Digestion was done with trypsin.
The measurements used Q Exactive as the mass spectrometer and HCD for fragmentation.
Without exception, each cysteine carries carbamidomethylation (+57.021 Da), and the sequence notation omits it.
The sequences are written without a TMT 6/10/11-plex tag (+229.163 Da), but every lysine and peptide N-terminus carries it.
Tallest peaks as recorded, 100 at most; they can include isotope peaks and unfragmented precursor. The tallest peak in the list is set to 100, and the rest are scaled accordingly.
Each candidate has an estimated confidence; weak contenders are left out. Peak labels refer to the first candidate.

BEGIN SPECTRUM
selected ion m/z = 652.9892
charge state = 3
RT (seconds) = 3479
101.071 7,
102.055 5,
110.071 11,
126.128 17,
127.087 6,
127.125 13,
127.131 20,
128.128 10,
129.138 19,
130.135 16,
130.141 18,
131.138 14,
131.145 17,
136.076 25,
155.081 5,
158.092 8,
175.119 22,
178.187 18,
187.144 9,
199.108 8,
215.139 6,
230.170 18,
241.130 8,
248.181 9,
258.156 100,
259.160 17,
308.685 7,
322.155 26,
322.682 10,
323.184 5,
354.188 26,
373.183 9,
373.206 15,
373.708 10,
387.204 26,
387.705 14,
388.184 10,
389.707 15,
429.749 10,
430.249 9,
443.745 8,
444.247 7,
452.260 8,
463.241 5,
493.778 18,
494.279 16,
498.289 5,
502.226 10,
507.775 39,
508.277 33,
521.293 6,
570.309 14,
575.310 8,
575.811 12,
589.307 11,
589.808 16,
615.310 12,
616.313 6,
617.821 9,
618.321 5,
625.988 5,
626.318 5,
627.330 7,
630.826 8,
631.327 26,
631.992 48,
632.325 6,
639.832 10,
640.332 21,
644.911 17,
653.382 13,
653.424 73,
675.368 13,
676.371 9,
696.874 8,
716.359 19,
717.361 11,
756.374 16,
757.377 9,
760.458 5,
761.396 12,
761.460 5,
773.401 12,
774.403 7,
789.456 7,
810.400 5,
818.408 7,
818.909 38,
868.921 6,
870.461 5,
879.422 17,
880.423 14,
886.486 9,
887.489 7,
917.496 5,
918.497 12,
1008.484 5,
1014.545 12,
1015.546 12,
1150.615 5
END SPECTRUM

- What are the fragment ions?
  101.07 → imm(Q)
102.06 → imm(E)
126.13 → tag reporter
127.13 → tag reporter
127.13 → tag reporter
128.13 → tag reporter
129.14 → tag reporter
130.14 → tag reporter
130.14 → tag reporter
131.14 → tag reporter
131.15 → tag reporter
136.08 → imm(Y)
158.09 → y1-NH3
175.12 → y1
230.17 → tag ion
258.16 → y2-CH4SO
259.16 → y2-CH4SO 13C
322.16 → y2
322.68 → b3++
323.18 → b3++ 13C
373.18 → y3-CH4SO
387.20 → b4++
387.71 → b4++ 13C
443.75 → b5++
444.25 → b5++ 13C
498.29 → b2-NH3
502.23 → y4-CH4SO
507.78 → b6++
508.28 → b6++ 13C
589.31 → b7++
589.81 → b7++ 13C
615.31 → y5-CH4SO
616.31 → y5-CH4SO 13C
627.33 → b3-NH3
630.83 → b8-H2O++
639.83 → b8++
716.36 → y6-CH4SO
717.36 → y6-CH4SO 13C
756.37 → b4-NH3
757.38 → b4-NH3 13C
773.40 → b4
774.40 → b4 13C
818.41 → b11++
879.42 → y7-CH4SO
880.42 → y7-CH4SO 13C
886.49 → b5
887.49 → b5 13C
1014.55 → b6
1015.55 → b6 13C

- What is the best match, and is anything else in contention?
  REEELQYTLEDM(ox)R
Assignment confidence: 99%